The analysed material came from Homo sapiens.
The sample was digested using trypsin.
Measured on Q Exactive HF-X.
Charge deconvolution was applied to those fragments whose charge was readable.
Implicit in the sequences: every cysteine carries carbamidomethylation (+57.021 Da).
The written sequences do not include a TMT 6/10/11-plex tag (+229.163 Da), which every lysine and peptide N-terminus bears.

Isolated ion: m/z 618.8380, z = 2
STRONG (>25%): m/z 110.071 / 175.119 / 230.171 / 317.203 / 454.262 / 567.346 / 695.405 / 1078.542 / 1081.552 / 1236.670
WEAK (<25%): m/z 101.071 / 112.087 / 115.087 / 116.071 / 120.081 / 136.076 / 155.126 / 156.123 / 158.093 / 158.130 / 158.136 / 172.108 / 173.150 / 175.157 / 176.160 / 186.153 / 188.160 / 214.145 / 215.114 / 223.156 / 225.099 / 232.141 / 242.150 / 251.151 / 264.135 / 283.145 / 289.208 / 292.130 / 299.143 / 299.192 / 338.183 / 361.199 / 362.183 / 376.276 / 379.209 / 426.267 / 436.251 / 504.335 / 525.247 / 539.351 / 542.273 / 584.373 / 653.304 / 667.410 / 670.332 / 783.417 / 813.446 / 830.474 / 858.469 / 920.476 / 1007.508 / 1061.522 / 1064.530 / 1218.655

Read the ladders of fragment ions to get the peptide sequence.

The precursor at m/z 618.8380, charge 2+, has a neutral mass of 1235.661 Da.

From a start of water plus a proton (19.018), the y ions read from the C-terminal end:
y1 175.119: +156.101 = R
y2 232.141: +57.022 = G
y3 379.209: +147.068 = F
y4 542.273: +163.064 = Y
y5 670.332: +128.059 = Q
y6 783.417: +113.085 = L/I
y7 920.476: +137.059 = H
Step from the final y ion to the whole peptide (MH+): 316.19 = S with the terminal +229.16

b ions read from the N-terminal end; the starting point is a proton (1.007):
b1 317.203: +316.196 = S with the terminal +229.16
b2 454.262: +137.059 = H
b3 567.346: +113.084 = L/I
b4 695.405: +128.059 = Q
b5 858.469: +163.064 = Y
The whole peptide (MH+ - H2O) lies 360.19 above the last b ion, matching a gap, left open

For the matched peptide, SHLQYFGR, the calculated mass is 1235.661 Da. Caveat: nothing in these steps tells L from I.

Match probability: 0.99
Peak assignments: [(1236.670, "prec"), (230.171, "intact tag"), (695.405, "b4"), (454.262, "b2"), (567.346, "b3"), (175.119, "y1"), (317.203, "b1"), (110.071, "immonium H"), (920.476, "y7"), (667.410, "a4"), (783.417, "y6"), (136.076, "immonium Y"), (158.093, "y1-NH3"), (120.081, "immonium F"), (670.332, "y5"), (858.469, "b5"), (426.267, "a2"), (289.208, "a1"), (830.474, "a5"), (362.183, "y3-NH3"), (379.209, "y3"), (542.273, "y4"), (215.114, "y2-NH3"), (112.087, "immonium R-NH3"), (101.071, "immonium Q"), (251.151, "internal HL"), (232.141, "y2"), (539.351, "a3"), (242.150, "internal LQ"), (223.156, "internal HL-CO"), (361.199, "y3-H2O"), (436.251, "b2-H2O"), (653.304, "y5-NH3"), (525.247, "y4-NH3"), (264.135, "internal QY-CO"), (292.130, "internal QY")]